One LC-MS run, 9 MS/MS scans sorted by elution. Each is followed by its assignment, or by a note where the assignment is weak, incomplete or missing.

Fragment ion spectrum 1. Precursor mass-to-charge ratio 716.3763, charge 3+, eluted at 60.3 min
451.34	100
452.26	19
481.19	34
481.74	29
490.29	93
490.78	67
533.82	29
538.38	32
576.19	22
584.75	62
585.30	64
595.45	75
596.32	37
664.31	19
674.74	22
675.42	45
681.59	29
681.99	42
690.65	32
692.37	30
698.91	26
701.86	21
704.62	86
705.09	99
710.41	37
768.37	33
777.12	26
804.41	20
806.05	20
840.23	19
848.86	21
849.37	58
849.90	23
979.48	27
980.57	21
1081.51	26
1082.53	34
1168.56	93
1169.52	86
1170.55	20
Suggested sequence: [+304.2071]-IN[+0.9840]GVDYNSPTADGSK[+304.2071]
Probability correct: 75%
Other contenders: [+304.2071]-INGVDYN[+0.9840]SPTADGSK[+304.2071] - 5%
Measured neutral mass: 2146.107 Da
Annotation for the leading candidate:
451.34: y1
452.26: y1 iso1
481.74: y7-NH3++ or y7-H2O++
490.29: y7++
533.82: y8++
538.38: y2
584.75: b8++
595.45: y3
596.32: y3 iso1
710.41: y4
777.12: b12++
804.41: b5
849.37: b14++
979.48: y7
980.57: y7 iso1
1081.51: b7
1168.56: b8
1169.52: b8 iso1

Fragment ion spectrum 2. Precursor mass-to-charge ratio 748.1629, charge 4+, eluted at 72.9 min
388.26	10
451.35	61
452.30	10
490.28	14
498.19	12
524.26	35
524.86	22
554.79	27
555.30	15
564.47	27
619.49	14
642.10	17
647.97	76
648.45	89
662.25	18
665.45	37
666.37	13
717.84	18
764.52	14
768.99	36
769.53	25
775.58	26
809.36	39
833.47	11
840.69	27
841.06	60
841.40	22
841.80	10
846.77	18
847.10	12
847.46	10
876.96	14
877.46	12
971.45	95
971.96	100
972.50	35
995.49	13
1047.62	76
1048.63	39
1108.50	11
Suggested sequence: [+304.2071]-C[+57.0215]ASGEWLQSEGK[+304.2071]PGEVTLK[+304.2071] selected as M+1
Probability correct: 99%
Other contenders: -
Explained intensity: 53% | Bonds covered: 11 of 18 | Measured neutral mass: 2988.622 Da (M+1 peak) | Order not fixed by the main ion series: C1-E5, G11-K12, P13-E15
Annotation:
451.35: y1
452.30: y1 iso1
524.26: y7++
554.79: b7++
564.47: y2
648.45: y3-NH3
662.25: b9++ or b4-H2O
665.45: y3
666.37: y3 iso1
717.84: b10-H2O++
764.52: y4
768.99: y9++
809.36: b5
833.47: y10++
876.96: y11++
971.96: b12++
995.49: b6
1047.62: y7
1108.50: b7

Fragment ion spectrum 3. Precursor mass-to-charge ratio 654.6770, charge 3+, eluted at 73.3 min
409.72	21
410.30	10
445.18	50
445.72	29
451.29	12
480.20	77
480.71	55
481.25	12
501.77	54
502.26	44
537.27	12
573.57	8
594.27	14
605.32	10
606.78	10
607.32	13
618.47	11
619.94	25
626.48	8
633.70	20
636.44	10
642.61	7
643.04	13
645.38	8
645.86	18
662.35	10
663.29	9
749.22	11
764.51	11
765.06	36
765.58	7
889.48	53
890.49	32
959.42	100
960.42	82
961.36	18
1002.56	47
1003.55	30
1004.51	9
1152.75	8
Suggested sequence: [+304.2071]-ELDVGALPISDENER selected as M+1
Probability correct: 90%
Other contenders: -
Explained intensity: 44% | Bonds covered: 4 of 14 | Measured neutral mass: 1961.009 Da (M+1 peak) | Order not fixed by the main ion series: L2-A6, P8-I9, S10-R15
Annotation:
480.20: y8++
501.77: b7++
537.27: y9++
607.32: b9++
662.35: y5 or b3
749.22: y6
764.51: y14++
889.48: b6
890.49: b6 iso1
959.42: y8
1002.56: b7
1003.55: b7 iso1

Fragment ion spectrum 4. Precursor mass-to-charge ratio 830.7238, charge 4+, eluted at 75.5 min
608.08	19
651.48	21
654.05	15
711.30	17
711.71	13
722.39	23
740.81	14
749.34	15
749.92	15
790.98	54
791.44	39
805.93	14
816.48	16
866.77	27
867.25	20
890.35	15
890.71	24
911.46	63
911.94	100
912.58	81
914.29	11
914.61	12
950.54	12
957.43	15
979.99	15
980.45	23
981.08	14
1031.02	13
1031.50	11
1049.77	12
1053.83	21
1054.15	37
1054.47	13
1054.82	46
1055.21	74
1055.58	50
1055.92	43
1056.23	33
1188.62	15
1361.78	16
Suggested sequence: [+304.2071]-IAVLDTGVDATHPDLK[+304.2071]DQVAAEK[+304.2071] selected as M+1
Probability correct: 95%
Other contenders: -
Explained intensity: 35% | Bonds covered: 8 of 22 | Measured neutral mass: 3318.866 Da (M+1 peak) | Order not fixed by the main ion series: I1-D5, T6-D9, P13-D17, Q18-V19, A21-K23
Annotation:
608.08: y11+++
651.48: y3
654.05: y12+++
711.30: y14+++
722.39: y4
749.34: b12++ or y8++
790.98: b17+++
816.48: b5
866.77: b19+++
890.35: b20+++
911.46: y11++ or y20+++
980.45: y12++
1031.02: y13++
1055.58: b8-H2O
1188.62: b9

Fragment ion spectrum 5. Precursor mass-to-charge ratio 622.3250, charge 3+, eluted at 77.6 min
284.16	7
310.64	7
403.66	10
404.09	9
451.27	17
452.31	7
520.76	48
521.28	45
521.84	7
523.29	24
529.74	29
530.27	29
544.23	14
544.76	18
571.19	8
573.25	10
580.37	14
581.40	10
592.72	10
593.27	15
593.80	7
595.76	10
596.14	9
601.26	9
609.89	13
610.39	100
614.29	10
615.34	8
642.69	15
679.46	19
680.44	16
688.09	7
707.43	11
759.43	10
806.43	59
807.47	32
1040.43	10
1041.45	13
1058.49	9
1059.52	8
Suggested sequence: [+304.2071]-AFPWPTTGTEEPAR selected as M+1
Probability correct: 65%
Other contenders: -
Measured neutral mass: 1863.953 Da (M+1 peak)
Annotation:
310.64: b3++
520.76: y10-H2O++
523.29: b2
529.74: y10++
544.23: b7-H2O++
601.26: y5
688.09: b10-H2O++
759.43: y7
806.43: b4
807.47: b4 iso1
1041.45: y10-NH3
1058.49: y10

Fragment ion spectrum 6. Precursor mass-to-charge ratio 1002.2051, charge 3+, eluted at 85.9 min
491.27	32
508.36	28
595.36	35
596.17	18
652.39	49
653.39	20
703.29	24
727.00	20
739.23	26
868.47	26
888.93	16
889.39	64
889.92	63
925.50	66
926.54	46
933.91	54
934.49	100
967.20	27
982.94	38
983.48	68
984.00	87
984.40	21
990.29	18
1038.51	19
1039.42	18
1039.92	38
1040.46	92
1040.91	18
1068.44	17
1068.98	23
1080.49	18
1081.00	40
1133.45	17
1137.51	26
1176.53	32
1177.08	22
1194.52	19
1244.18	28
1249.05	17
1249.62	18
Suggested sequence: [+304.2071]-AVN[+0.9840]GVNYSVDAGETLAVLGESGSGK[+304.2071] selected as M+1
Probability correct: 50%
Other contenders: [+304.2071]-AVNGVNYSVDAGETLAVLGESGSGK[+304.2071] selected as M+2 - 30%; [+304.2071]-AVNGVN[+0.9840]YSVDAGETLAVLGESGSGK[+304.2071] selected as M+1 - 10%
Measured neutral mass: 3003.593 Da (M+1 peak)
Annotation for the leading candidate:
491.27: y2-NH3
508.36: y2
595.36: y3
596.17: y3 iso1
652.39: y4
653.39: y4 iso1
727.00: b12++
868.47: y6
888.93: y16-H2O++
925.50: y7
926.54: y7 iso1
933.91: b16++
984.00: b17++
1038.51: y8
1040.46: b18++
1068.98: b19++
1133.45: b20++
1137.51: y9
1176.53: b21++
1249.05: b23++

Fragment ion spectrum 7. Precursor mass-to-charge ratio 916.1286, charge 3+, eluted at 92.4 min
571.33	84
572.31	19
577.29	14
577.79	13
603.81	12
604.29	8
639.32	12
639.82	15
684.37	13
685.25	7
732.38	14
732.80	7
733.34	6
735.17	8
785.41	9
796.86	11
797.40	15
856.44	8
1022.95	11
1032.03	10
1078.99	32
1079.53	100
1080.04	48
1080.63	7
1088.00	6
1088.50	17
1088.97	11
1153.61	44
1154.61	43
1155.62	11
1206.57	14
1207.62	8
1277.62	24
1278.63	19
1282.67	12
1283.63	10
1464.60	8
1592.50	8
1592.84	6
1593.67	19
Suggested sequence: [+304.2071]-DFEGPLDGAAWEPAEATLPEVAR selected as M+1
Probability correct: 90%
Other contenders: -
Explained intensity: 63% | Bonds covered: 8 of 22 | Measured neutral mass: 2745.364 Da (M+1 peak) | Order not fixed by the main ion series: D1-A9, P13-E15, P19-R23
Annotation:
571.33: y5
572.31: y5 iso1
577.29: y11++
603.81: b9++
639.32: b10++
684.37: y6
685.25: y6 iso1
732.38: b11++
735.17: y13++
785.41: y7
796.86: b12++ or y15-H2O++
856.44: y8
1022.95: b17-H2O++ or b17-NH3++
1079.53: b18-H2O++
1088.50: b18++
1153.61: y11
1206.57: b9
1207.62: b9 iso1
1277.62: b10
1278.63: b10 iso1
1282.67: y12
1283.63: y12 iso1

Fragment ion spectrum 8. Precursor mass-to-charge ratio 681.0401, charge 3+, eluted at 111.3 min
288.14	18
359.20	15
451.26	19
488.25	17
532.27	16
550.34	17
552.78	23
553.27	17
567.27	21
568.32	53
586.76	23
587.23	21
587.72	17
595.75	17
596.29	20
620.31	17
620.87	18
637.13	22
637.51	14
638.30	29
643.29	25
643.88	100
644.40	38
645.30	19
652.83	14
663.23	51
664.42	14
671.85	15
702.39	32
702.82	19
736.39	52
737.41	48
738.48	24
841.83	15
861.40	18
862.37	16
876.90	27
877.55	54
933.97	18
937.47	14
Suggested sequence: [+304.2071]-GALDAELESLVDYALR selected as M+2
Probability correct: 70%
Other contenders: -
Measured neutral mass: 2040.098 Da (M+2 peak)
Annotation:
288.14: y2
359.20: y3
552.78: b8++
596.29: b9++
620.31: y5-NH3
637.13: y5
643.29: b4-H2O or b10-H2O++
652.83: b10++
702.39: b11++
736.39: y6
861.40: b6
876.90: b14++

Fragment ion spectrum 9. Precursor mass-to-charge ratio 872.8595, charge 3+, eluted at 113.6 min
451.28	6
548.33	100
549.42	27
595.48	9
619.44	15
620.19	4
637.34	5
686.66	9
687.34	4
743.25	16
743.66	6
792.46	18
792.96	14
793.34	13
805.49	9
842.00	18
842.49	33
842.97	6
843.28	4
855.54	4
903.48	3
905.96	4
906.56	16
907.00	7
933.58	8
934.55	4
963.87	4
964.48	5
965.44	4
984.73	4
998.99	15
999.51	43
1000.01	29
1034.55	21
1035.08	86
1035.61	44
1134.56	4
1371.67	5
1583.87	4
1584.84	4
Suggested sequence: [+304.2071]-AQILSGLADVVLVVGADAAPK[+304.2071] selected as M+1
Probability correct: 90%
Other contenders: -
Explained intensity: 66% | Bonds covered: 11 of 20 | Measured neutral mass: 2615.557 Da (M+1 peak) | Order not fixed by the main ion series: A1-I3, L4-V10, G15-A16
Annotation:
451.28: y1
548.33: y2
549.42: y2 iso1
619.44: y3
637.34: b10++
686.66: b11++
743.25: b12++
792.46: b13++
805.49: y5
842.49: b14++
905.96: b16++
933.58: y7
963.87: b17++
999.51: b18++
1000.01: y18++
1035.08: b19++
1583.87: b13
1584.84: b13 iso1

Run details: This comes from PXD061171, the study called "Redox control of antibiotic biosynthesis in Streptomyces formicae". The sample analysed here came from Streptomyces formicae. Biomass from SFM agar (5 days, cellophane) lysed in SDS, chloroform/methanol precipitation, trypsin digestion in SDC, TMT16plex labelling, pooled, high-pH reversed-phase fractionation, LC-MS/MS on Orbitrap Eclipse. Sample details: material: whole-cell biomass; medium: SFM agar; time: 5 days growth. Proteolytic enzyme: trypsin. Instrument = Orbitrap Eclipse; fragmentation = CID. Fragment tolerance: 0.5 m/z.